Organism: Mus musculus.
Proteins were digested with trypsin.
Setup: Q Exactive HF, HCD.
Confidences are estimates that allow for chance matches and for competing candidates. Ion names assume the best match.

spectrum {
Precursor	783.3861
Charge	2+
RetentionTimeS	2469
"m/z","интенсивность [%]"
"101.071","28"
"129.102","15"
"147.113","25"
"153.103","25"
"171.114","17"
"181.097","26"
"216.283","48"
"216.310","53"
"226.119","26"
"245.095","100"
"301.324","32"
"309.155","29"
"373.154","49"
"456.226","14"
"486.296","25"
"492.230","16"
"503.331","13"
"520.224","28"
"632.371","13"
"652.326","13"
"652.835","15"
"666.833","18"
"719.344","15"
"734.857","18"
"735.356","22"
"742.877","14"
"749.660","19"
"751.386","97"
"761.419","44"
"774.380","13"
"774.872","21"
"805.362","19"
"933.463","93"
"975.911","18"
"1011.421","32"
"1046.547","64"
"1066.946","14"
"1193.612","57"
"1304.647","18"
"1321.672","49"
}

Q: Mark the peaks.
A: 147.113 [y1] | 503.331 [y4] | 632.371 [y5] | 761.419 [y6] | 933.463 [y8] | 1046.547 [y9] | 1193.612 [y10] | 1321.672 [y11] | 734.857 [y12^2+] | 245.095 [b2] | 373.154 [b3] | 520.224 [b4] | 805.362 [b7] | 129.102 [y1-H2O] | 1304.647 [y11-NH3] | 652.835 [y11-NH3^2+] | 181.097 [b2-CH4SO] | 309.155 [b3-CH4SO] | 456.226 [b4-CH4SO] | 492.230 [a4] | 751.386 [precursor-CH4SO^2+] | 774.380 [precursor-H2O^2+] | 774.872 [precursor-NH3^2+] | 171.114 [int LG] | 101.071 [immonium Q] | 735.356 [y12^2+ M+1]

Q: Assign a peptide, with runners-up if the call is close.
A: PM[+15.9949]QFLGDEETVRK
Estimated confidence: high, 98%